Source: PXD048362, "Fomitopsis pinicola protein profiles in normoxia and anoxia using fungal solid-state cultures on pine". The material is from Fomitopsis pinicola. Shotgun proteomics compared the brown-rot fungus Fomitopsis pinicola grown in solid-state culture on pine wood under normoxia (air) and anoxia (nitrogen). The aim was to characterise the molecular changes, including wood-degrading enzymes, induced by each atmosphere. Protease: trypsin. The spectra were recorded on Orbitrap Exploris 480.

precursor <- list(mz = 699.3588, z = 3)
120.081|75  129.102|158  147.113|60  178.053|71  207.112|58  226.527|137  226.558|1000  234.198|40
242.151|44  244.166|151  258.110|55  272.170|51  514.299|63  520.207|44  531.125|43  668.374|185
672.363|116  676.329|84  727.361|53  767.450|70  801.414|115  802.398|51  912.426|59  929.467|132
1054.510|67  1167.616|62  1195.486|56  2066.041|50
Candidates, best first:
1) LGPLDSSGAQQLQEASAAQPK, probability 90%
Mods: none
Monoisotopic mass: 2095.0546 Da
Matched intensity: 29%
Source protein: L-lactate dehydrogenase (cytochrome) (FOMPIDRAFT_1058029, S8FSM8)
Residues: 75-95
Stretches of unproven order: L1-G8, A9-Q11, A15-S16, A17-Q19
Peaks accounted for: 129.10 = y1-H2O; 147.11 = y1; 244.17 = y2; 514.30 = y5; 672.36 = y7; 727.36 = b8; 801.41 = y8; 929.47 = y9; 1054.51 = b11